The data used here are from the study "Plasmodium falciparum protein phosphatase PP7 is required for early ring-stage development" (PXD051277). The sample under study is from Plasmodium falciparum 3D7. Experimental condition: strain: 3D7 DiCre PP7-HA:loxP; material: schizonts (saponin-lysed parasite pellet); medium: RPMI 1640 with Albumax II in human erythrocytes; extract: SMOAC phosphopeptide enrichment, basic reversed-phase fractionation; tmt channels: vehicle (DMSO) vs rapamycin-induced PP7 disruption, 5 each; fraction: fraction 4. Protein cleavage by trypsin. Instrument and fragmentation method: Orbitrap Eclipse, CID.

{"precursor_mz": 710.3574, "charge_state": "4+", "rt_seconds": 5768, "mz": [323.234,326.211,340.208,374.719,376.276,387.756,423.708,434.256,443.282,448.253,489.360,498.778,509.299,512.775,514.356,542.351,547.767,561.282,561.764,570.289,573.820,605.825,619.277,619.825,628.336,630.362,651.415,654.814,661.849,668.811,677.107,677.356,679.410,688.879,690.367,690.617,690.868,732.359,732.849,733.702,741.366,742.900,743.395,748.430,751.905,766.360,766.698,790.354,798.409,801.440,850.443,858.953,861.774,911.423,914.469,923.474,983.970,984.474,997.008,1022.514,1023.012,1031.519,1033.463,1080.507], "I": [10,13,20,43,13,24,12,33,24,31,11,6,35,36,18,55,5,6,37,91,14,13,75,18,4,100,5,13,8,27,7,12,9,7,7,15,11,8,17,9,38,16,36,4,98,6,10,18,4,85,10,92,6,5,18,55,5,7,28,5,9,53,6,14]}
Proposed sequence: (tmt)-VNVHS(ph)FEDVQDLENEERLK(tmt)
Estimated probability: 0.99
Other possibilities: none
PTMs: a TMT 6/10/11-plex tag on the N-terminus, phosphorylation on S5 and a TMT 6/10/11-plex tag on K19 | Calculated monoisotopic mass: 2837.4002 Da | Error: +0.1 ppm | Explained intensity: 85% | Backbone bonds with an ion: 15 of 18 | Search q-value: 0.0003 | Source protein: CCT-beta (PF3D7_0306800, O97247) | Position in protein: 258-276 | Protein's organism: Plasmodium falciparum
Fragment assignments: y1 at 376.28, y2 at 489.36, y3²⁺ at 323.23, y4²⁺ at 387.76, y6²⁺ at 509.30, y7²⁺ at 573.82, y8²⁺ at 630.36, y10²⁺ at 751.91, y11²⁺ at 801.44, y12²⁺ at 858.95, y13²⁺ at 923.47, y14²⁺ at 997.01, y15²⁺ at 1080.51, y16³⁺ at 766.36, b2 at 443.28, b3 at 542.35, b4 at 679.41, b4²⁺ at 340.21, b5²⁺ at 423.71, b7²⁺ at 561.76, b8²⁺ at 619.28, b9²⁺ at 668.81, b11²⁺ at 790.35, b13²⁺ at 911.42, y10-H2O²⁺ at 742.90, y10-NH3²⁺ at 743.40, y12-NH3²⁺ at 850.44, y13-H2O²⁺ at 914.47, y15-H3PO4²⁺ at 1031.52, b5-H3PO4 at 748.43, b5-H3PO4²⁺ at 374.72, b6-H3PO4²⁺ at 448.25, b7-H3PO4²⁺ at 512.78, b8-H3PO4²⁺ at 570.29, b9-H3PO4²⁺ at 619.83, b11-H3PO4²⁺ at 741.37, b15-H3PO4²⁺ at 983.97, a3 at 514.36, a4 at 651.42, y16³⁺+i at 766.70, b15-H3PO4²⁺+i at 984.47